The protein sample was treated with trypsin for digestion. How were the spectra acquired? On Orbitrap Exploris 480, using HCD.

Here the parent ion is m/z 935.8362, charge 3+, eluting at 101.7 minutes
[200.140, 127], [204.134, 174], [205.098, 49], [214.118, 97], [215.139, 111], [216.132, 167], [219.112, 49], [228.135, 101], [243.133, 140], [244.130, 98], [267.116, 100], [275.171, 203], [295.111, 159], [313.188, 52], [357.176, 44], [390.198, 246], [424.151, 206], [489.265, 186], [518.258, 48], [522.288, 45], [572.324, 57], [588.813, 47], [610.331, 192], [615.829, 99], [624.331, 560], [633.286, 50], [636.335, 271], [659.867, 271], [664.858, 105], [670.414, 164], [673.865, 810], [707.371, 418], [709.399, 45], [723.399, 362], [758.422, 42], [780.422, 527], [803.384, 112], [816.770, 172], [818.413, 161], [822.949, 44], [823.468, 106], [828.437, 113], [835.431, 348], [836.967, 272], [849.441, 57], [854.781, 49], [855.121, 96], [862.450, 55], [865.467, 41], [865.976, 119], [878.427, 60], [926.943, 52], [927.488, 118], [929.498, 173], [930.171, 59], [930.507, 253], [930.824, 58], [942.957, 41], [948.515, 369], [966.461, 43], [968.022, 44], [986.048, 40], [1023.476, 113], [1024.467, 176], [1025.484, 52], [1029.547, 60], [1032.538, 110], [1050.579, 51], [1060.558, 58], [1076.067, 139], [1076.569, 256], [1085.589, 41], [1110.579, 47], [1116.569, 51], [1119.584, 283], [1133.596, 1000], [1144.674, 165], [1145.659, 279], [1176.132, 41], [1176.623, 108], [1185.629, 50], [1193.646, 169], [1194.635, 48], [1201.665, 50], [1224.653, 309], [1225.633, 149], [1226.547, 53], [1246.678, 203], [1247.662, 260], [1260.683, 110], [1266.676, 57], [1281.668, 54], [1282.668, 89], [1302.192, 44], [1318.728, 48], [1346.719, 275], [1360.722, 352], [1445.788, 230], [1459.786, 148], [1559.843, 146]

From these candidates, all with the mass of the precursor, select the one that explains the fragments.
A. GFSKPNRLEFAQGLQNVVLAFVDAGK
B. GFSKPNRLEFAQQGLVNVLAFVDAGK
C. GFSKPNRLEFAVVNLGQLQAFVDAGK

Answer: C
Matched b and y ions stand at 15 for A, 14 for B and 31 for C.

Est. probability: 99%
Peak identities:
NL-28 internal	200.140
y2	204.134
b2	205.098
VN internal	214.118
LE-28 internal	215.139
SK internal	216.132
FA internal	219.112
NL internal	228.135
LE internal	243.133
y3	275.171
SKP internal	313.188
y4	390.198
y5	489.265
b10^2	588.813
PNRLE internal	610.331
b11^2	624.331
y6	636.335
b12-18^2	664.858
b12^2	673.865
y7	707.371
b13^2	723.399
b14^2	780.422
y8-17	818.413
y8	835.431
b15^2	836.967
b16^2	865.467
b17^2	929.498
parent-17^3	930.171
y9-18	930.507
y9	948.515
b18^2	986.048
b9	1029.547
y10	1076.569
b20^2	1085.589
y11-17	1116.569
y11	1133.596
b10	1176.623
y22^2	1193.646
y12	1246.678
b11	1247.662
a12	1318.728
b12	1346.719
y13	1360.722
b13	1445.788
y14	1459.786
b14	1559.843